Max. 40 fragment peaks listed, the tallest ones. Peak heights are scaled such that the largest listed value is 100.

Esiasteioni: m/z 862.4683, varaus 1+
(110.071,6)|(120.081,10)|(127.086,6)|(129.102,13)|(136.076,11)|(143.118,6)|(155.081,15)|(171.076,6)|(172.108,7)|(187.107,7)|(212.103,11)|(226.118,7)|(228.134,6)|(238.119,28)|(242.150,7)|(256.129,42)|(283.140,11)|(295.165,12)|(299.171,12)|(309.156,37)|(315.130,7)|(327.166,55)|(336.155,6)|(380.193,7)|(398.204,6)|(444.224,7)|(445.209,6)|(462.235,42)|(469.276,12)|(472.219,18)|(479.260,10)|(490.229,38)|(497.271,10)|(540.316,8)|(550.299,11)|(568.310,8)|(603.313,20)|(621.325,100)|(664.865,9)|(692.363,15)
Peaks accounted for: y2 (295.165), y6 (621.325), y7 (692.363), b3 (242.150), b6 (497.271), b7 (568.310), y6-H2O (603.313), b6-H2O (479.260), b7-H2O (550.299), a2 (143.118), a6 (469.276), a7 (540.316), internal APG (226.118), internal PGT-H2O (238.119), internal PGT (256.129), internal APGT (327.166), internal TAY (336.155), internal PGTAY (490.229), imm. Y (136.076)
Call: GLAPGTAYL [secure, 99%]
Modified residues: none
Elemental formula: C40H63N9O12
Precursor error: +1.6 ppm
Intensity explained: 62%
Bond coverage: 4 of 8
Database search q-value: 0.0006
From protein: von Willebrand factor A domain-containing protein 1 (VWA1, Q6PCB0)
Organism: Homo sapiens

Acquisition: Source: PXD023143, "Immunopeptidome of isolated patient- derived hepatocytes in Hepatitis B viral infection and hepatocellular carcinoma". Sample from Homo sapiens. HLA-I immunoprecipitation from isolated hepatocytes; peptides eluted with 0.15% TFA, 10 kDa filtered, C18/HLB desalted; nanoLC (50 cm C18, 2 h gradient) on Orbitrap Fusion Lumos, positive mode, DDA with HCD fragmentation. Recorded for this sample: extract: HLA-I bound peptides (immunoprecipitation). Undigested sample; no protease applied. Measured on Orbitrap Fusion Lumos (HCD).